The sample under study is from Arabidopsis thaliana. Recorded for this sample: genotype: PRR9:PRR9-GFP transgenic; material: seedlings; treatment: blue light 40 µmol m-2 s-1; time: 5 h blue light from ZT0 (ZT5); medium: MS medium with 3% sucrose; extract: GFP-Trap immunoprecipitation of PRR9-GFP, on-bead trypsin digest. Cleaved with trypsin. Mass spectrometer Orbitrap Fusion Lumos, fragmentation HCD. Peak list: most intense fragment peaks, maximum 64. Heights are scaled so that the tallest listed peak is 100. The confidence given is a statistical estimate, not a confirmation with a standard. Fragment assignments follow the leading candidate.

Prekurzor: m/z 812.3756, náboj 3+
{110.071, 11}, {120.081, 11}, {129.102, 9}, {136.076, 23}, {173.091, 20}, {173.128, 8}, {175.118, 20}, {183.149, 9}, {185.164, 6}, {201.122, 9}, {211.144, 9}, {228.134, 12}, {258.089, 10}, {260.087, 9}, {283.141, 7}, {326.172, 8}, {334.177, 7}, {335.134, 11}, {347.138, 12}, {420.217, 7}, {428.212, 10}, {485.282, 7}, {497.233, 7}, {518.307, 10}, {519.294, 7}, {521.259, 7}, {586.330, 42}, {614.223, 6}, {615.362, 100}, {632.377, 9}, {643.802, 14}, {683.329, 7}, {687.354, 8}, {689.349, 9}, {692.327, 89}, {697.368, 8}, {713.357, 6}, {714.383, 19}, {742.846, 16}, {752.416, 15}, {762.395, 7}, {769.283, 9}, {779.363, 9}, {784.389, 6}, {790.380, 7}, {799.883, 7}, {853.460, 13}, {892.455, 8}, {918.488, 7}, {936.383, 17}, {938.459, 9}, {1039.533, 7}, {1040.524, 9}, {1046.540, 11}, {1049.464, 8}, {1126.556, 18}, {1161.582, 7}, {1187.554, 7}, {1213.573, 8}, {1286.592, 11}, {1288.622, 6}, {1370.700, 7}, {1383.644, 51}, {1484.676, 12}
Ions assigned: imm. H (110.071) | imm. F (120.081) | imm. Y (136.076) | a2+ (173.128) | y1+ (175.118) | b2+ (201.122) | int. PC(+57.02) (258.089) | int. SDG (260.087) | int. GYL (334.177) | int. NGY (335.134) | y4+ (518.307) | y5+ (615.362) | y11++ (643.802) | y12-H2O++ (683.329) | y12++ (692.327) | y13++ (742.846) | y6+ (752.416) | y14-H2O++ (790.380) | y7+ (853.460) | y9+ (1039.533) | y10+ (1126.556) | y11+ (1286.592) | y12+ (1383.644) | y13+ (1484.676)
Candidates, best first:
- LSDGMNGYLTPC(+57.02)SGETHPPVFR 99%
Mass error: +0.2 ppm
Intensity explained: 56%
Cleavages seen: 11 of 21
Precursor neutral mass: 2434.105 Da